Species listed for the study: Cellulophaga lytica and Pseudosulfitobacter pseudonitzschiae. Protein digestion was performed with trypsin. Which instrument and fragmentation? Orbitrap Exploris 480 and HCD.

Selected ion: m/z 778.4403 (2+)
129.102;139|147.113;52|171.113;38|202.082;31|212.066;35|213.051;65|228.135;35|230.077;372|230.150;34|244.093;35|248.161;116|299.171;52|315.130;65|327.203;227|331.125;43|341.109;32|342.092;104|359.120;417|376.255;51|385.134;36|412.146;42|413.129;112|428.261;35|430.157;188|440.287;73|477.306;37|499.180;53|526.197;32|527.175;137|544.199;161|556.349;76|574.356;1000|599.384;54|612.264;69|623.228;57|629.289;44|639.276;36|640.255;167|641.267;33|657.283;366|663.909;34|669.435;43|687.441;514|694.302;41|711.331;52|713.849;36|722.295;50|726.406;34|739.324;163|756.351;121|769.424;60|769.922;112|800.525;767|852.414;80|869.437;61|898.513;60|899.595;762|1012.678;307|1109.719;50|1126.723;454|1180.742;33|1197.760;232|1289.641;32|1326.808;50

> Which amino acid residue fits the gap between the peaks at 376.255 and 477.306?
That is a gap of 101.051, so it matches threonine (T) (residue mass 101.048).

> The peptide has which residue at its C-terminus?
Lysine, K.

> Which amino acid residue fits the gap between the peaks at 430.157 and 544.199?
gap=114.042; residue=asparagine (N); residue mass=114.043

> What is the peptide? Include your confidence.
DNEANLVILPTKTK
Est. probability: 99%

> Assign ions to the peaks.
574.356 y5 | 800.525 y7 | 899.595 y8 | 687.441 y6 | 1126.723 y10 | 359.120 b3 | 230.077 b2 | 657.283 b6 | 1012.678 y9 | 1197.760 y11 | 327.203 int(NLV) | 430.157 b4 | 640.255 b6-NH3 | 739.324 b7-NH3 | 544.199 b5 | 129.102 y1-H2O | 527.175 b5-NH3 | 756.351 b7 | 248.161 y2 | 769.922 prec-NH3^2+ | 413.129 b4-NH3 | 342.092 b3-NH3 | 852.414 b8-NH3 | 556.349 y5-H2O | 440.287 int(NLVI) | 213.051 b2-NH3 | 315.130 int(NEA) | 869.437 b8 | 599.384 y11^2+ | 147.113 y1 | 299.171 int(ANL) | 376.255 y3 | 1326.808 y12 | 629.289 a6 | 669.435 y6-H2O | 331.125 a3 | 412.146 b4-H2O | 477.306 y4 | 639.276 b6-H2O | 228.135 int(NL) | 244.093 int(NE) | 212.066 b2-H2O | 230.150 y2-H2O | 663.909 y12^2+ | 1180.742 y11-NH3 | 341.109 b3-H2O | 202.082 a2